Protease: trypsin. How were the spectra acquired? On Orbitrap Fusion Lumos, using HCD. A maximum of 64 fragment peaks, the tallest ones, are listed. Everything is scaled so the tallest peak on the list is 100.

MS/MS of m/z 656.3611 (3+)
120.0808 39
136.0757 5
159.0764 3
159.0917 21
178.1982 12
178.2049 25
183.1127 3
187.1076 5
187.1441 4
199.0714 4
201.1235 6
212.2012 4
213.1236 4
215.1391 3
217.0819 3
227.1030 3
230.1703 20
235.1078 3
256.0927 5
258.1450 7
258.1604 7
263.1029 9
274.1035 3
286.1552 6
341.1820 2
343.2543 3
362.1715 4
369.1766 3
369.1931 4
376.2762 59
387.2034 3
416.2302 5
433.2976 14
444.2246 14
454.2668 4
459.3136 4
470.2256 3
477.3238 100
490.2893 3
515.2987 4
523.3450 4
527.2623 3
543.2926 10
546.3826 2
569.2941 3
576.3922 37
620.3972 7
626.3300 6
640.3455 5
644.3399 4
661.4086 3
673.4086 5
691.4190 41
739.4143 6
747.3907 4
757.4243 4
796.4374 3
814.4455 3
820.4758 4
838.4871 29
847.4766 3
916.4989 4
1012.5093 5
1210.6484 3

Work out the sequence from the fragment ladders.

The precursor appears at m/z 656.3611 with charge 3+; its neutral mass is 1966.061 Da.

Reading the y ions from the C-terminus, with water plus a proton (19.018) as the start:
y1 376.2762: +357.2584 = K(+229.16)
y2 477.3238: +101.0476 = T
y3 576.3922: +99.0684 = V
y4 691.4190: +115.0268 = D
y5 838.4871: +147.0681 = F
y 1210.6484: +372.1613 = maybe W + W
End of the y ladder to MH+: 756.42 = an unresolved gap

b series | from N-terminus | start H+ (1.007):
b2 159.0764: +158.0691 = maybe A + S, or G + T; order not shown
b3 258.1450: +99.0686 = V
b4 444.2246: +186.0796 = W
b5 543.2926: +99.0680 = V
b6 644.3399: +101.0473 = T
b7 757.4243: +113.0844 = L/I
b8 814.4455: +57.0212 = G

Across the two ladders, b 814.4455 to the complement of y 838.4871: 315.14 = an unresolved gap

These steps get as far as [158.0691 Da]VWVTLG[315.14 Da]FDVTK(tmt), leaving the gaps open. L stands for leucine or isoleucine, which have the same mass.

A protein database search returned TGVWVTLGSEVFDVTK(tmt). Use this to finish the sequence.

The gap of 158.0691 is TG, calculated 158.069.
The gap of 315.14 is SEV, calculated 315.143.
The whole peptide comes to 1966.061 Da, against 1966.061 measured.

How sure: 0.99
Matched peaks: 376.2762 -> y1, 477.3238 -> y2, 576.3922 -> y3, 691.4190 -> y4, 838.4871 -> y5, 1210.6484 -> y9, 159.0764 -> b2, 258.1450 -> b3, 444.2246 -> b4, 543.2926 -> b5, 644.3399 -> b6, 757.4243 -> b7, 814.4455 -> b8, 459.3136 -> y2-H2O, 673.4086 -> y4-H2O, 820.4758 -> y5-H2O, 626.3300 -> b6-H2O, 739.4143 -> b7-H2O, 796.4374 -> b8-H2O, 1012.5093 -> b10-H2O, 416.2302 -> a4, 515.2987 -> a5, 183.1127 -> internal VT-H2O, 187.1441 -> internal TL-CO, 199.0714 -> internal SE-H2O, 201.1235 -> internal VT, 215.1391 -> internal TL, 217.0819 -> internal SE, 235.1078 -> internal FD-CO, 256.0927 -> internal GSE-H2O, 258.1604 -> internal VW-CO, 263.1029 -> internal FD, 274.1035 -> internal GSE, 286.1552 -> internal VW, 362.1715 -> internal VFD, 369.1931 -> internal WVT-H2O, 387.2034 -> internal WVT, 120.0808 -> F immonium, 159.0917 -> W immonium, 230.1703 -> tag ion